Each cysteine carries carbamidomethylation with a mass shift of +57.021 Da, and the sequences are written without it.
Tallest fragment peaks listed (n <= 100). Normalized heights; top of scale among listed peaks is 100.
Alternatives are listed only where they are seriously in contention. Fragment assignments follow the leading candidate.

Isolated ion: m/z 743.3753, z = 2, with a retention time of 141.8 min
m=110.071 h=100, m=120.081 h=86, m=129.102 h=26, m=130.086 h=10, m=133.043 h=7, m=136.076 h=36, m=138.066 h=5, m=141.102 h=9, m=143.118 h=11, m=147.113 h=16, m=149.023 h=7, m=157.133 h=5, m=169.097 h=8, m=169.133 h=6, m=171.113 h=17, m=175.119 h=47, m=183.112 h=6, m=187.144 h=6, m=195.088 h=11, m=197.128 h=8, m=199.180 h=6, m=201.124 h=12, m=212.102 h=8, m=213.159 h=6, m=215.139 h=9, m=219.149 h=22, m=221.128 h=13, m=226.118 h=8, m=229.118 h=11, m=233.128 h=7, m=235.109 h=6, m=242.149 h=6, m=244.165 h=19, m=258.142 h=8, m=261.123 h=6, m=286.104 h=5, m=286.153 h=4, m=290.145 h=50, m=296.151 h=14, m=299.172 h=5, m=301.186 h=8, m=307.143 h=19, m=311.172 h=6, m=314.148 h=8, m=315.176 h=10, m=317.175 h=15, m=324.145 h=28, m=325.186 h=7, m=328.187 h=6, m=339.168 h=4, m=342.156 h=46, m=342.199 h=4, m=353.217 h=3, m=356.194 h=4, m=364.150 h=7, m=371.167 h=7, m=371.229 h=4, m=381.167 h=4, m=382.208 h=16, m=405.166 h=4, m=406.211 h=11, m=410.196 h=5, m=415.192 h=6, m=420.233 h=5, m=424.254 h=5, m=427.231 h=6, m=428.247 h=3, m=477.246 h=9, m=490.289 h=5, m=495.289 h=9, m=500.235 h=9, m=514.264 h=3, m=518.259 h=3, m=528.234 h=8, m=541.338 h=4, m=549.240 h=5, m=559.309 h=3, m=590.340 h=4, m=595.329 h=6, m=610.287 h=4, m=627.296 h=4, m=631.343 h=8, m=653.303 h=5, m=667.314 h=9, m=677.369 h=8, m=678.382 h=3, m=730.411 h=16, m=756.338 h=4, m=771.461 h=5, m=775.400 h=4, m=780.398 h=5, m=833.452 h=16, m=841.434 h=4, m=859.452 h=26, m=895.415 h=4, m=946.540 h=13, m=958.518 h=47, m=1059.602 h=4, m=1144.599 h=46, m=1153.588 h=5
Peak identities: y1 +R (175.119) | y2 +D (290.145) | y4 +ID (518.259) | y5 +L (631.343) | y6 +V (730.411) | y7 +E (859.452) | y8 +V (958.518) | y9 +W (1144.599) | b3 +FGH (342.156) | b4 +W (528.234) | b5 +V (627.296) | b6 +E (756.338) | y7-H2O (841.434) | b3-H2O (324.145) | internal-GH (195.088) | internal-VE-CO (201.124) | internal-VL (213.159) | internal-VE (229.118) | internal-WV (286.153) | internal-VEV (328.187) | internal-EVL (342.199) | internal-GHW (381.167) | internal-WVEV (514.264) | immonium H (110.071) | immonium F (120.081)
Putative peptide: FGHWVEVLIDDR
Assignment confidence: 99%
Mods: none
Calculated monoisotopic mass: 1484.7412 Da
Matched intensity: 48%
Bond coverage: 8 of 11
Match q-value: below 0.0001
Observed mass: 1484.736 Da

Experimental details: The analysed material came from Schistosoma mansoni. Experimental condition: material: male head; time: adult, 45 days after mouse infection; sex: male. Protease: trypsin.